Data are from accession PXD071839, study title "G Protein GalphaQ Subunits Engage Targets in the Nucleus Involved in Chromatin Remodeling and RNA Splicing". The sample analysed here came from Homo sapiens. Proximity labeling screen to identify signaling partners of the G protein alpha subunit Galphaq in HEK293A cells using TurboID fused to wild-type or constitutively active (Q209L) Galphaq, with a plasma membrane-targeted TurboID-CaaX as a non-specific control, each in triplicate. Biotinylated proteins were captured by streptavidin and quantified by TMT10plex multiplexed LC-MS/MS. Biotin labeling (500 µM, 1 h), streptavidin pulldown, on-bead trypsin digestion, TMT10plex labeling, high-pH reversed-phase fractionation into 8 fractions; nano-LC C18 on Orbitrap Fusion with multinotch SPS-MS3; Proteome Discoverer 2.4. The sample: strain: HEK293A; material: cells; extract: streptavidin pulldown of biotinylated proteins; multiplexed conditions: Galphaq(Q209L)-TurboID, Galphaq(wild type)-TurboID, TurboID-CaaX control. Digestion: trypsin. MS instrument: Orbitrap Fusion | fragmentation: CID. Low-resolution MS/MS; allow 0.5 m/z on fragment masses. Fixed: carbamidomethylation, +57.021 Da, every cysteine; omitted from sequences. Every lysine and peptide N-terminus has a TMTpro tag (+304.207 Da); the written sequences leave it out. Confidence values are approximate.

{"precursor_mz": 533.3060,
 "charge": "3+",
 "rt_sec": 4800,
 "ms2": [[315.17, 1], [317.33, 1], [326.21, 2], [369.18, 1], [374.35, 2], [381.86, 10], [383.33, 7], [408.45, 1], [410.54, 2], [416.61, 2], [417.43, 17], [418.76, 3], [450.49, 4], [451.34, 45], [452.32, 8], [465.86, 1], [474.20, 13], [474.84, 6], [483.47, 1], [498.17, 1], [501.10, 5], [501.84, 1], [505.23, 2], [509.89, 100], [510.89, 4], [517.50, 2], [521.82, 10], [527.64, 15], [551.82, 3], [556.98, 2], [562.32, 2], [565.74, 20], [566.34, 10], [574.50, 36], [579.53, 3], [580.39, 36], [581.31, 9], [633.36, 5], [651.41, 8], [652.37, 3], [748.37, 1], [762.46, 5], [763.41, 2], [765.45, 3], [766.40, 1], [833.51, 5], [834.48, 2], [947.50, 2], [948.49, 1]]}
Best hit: SLQEANAEK
Conf.: 0.99
Could also be: nothing close
Modified residues: only the fixed ones | Monoisotopic mass: 1596.8968 Da | Share of listed intensity explained: 83% | Backbone bonds with an ion: 5 of 8 | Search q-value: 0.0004 | From protein: Desmoglein-2 (DSG2, Q14126) | Location: 893-901 | Species: Homo sapiens | Observed mass: 1596.896 Da | Order taken from the database: S1-E4
Fragment matches: 326.21 (y3++), 374.35 (y4-H2O++), 381.86 (b4++), 383.33 (y4++), 417.43 (b5++), 418.76 (y5++), 451.34 (y1+), 452.32 (y1+ iso1), 474.20 (b6++ or y6-H2O++), 509.89 (b7++), 527.64 (p-H2O+++), 565.74 (b8-H2O++ or b8-NH3++), 574.50 (b8++), 580.39 (y2+), 581.31 (y2+ iso1), 651.41 (y3+), 652.37 (y3+ iso1), 762.46 (b4+), 763.41 (b4+ iso1), 765.45 (y4+), 766.40 (y4+ iso1), 833.51 (b5+), 834.48 (b5+ iso1)